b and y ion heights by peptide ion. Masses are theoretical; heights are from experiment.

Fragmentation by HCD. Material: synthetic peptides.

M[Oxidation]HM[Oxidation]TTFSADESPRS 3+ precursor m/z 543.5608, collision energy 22
106.050 1 y1
180.106 3 y3^2+
223.622 2 y4^2+
262.151 3 y2
267.096 1 b4^2+
285.102 3 b2
288.143 4 y5^2+
317.620 13 b5^2+
345.656 23 y6^2+
359.204 46 y3
381.175 26 y7^2+
391.154 13 b6^2+
424.691 34 y8^2+
432.137 3 b3
434.670 54 b7^2+
446.236 86 y4
470.189 22 b8^2+
498.225 16 y9^2+
527.702 42 b9^2+
533.185 6 b4
548.749 1 y10^2+
575.278 60 y5
592.223 17 b10^2+
634.232 27 b5
635.739 7 b11^2+
690.305 100 y6
761.342 35 y7
781.301 24 b6
848.374 29 y8
868.333 13 b7
939.370 7 b8
995.443 6 y9
1054.397 5 b9
1183.439 1 b10

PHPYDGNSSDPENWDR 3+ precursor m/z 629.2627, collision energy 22
175.119 3 y1
235.119 11 b2
290.146 3 y2
295.638 1 y4^2+
391.167 5 b7^2+
408.685 100 y6^2+
434.683 11 b8^2+
466.199 16 y7^2+
476.225 6 y3
478.199 5 b9^2+
495.235 2 b4
509.715 4 y8^2+
535.712 89 b10^2+
553.231 4 y9^2+
584.239 2 b11^2+
590.268 11 y4
610.252 5 y10^2+
610.262 5 b5
648.760 4 b12^2+
667.283 3 b6
705.781 5 b13^2+
719.311 6 y5
781.326 11 b7
798.821 2 b14^2+
816.363 77 y6
826.335 7 y14^2+
856.335 3 b15^2+
868.358 6 b8
931.390 19 y7
955.390 5 b9
1018.422 7 y8
1070.417 29 b10
1105.454 2 y9

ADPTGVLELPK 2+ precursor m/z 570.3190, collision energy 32
147.113 3 y1
187.071 9 b2
244.166 24 y2
284.124 1 b3
357.250 7 y3
385.172 2 b4
428.761 1 y8^2+
442.193 1 b5
477.287 100 y9^2+
486.292 5 y4
534.800 1 y10^2+
541.262 1 b6
599.376 12 y5
654.346 1 b7
698.445 5 y6
755.466 38 y7
783.388 1 b8
856.514 25 y8
896.472 1 b9
953.567 12 y9
1068.594 1 y10

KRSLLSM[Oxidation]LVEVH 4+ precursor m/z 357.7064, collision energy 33
156.077 100 y1
200.139 1 b5^3+
242.132 1 y4^2+
243.163 1 b4^2+
255.145 17 y2
299.705 3 b5^2+
343.221 13 b6^2+
372.235 1 b3
384.188 17 y3
416.739 8 b7^2+
473.281 1 b8^2+
483.256 8 y4
485.319 2 b4
596.340 1 y5
598.404 3 b5
685.436 2 b6
832.471 3 b7

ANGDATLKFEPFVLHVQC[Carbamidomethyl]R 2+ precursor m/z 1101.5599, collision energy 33
175.119 9 y1
429.173 6 b5
463.208 7 y3
562.277 10 y4
699.336 27 y5
780.411 6 y12^2+
812.420 20 y6
887.477 8 y14^2+
918.468 18 b9
922.996 6 y15^2+
1047.510 23 b10
1155.609 100 y9
1284.652 40 y10
1431.720 50 y11
1559.815 19 y12

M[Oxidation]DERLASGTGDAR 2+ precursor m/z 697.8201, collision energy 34
175.119 17 y1
246.156 76 y2
502.268 8 y10^2+
566.789 100 y11^2+
576.274 3 y6
624.302 4 y12^2+
663.306 8 y7
734.343 10 y8
847.427 8 y9
1149.484 12 b11
1220.521 2 b12

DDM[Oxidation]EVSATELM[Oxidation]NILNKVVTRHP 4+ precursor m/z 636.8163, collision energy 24
116.071 59 y1
231.061 14 b2
378.097 27 b3
507.139 34 b4
510.278 14 y4
532.322 13 y9^2+
594.329 24 y15^3+
606.208 19 b5
609.347 15 y5
618.008 25 y16^3+
645.886 20 y11^2+
647.019 100 y17^3+
680.042 52 y18^3+
719.403 48 y12^2+
723.056 41 y19^3+
772.068 30 y20^3+
775.945 34 y13^2+
840.467 24 y14^2+
890.991 27 y15^2+
926.509 14 y16^2+
1157.598 15 y20^2+

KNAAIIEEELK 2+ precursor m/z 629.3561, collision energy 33
147.113 47 y1
243.145 25 b2
260.197 57 y2
314.182 20 b3
385.219 19 b4
389.239 19 y3
498.303 28 b5
518.282 37 y4
556.303 4 b10^2+
611.388 20 b6
647.325 46 y5
740.430 11 b7
760.409 86 y6
869.473 21 b8
873.493 64 y7
944.530 58 y8
998.515 34 b9
1015.567 79 y9
1111.599 11 b10
1129.610 100 y10

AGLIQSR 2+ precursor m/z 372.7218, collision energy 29
129.066 7 b2
175.119 12 y1
242.150 23 b3
252.150 7 y4^2+
262.151 17 y2
308.692 1 y5^2+
390.210 79 y3
503.294 100 y4
616.378 19 y5
673.399 34 y6

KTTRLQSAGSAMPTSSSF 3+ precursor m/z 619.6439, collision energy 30
166.086 54 y1
253.118 35 y2
340.150 6 y3
515.786 5 b10^2+
551.304 62 b11^2+
616.824 100 b12^2+
625.283 13 y6
665.351 8 b13^2+
715.875 16 b14^2+
759.391 7 b15^2+
802.907 4 b16^2+
846.423 8 b17^2+
1101.601 12 b11
1232.642 21 b12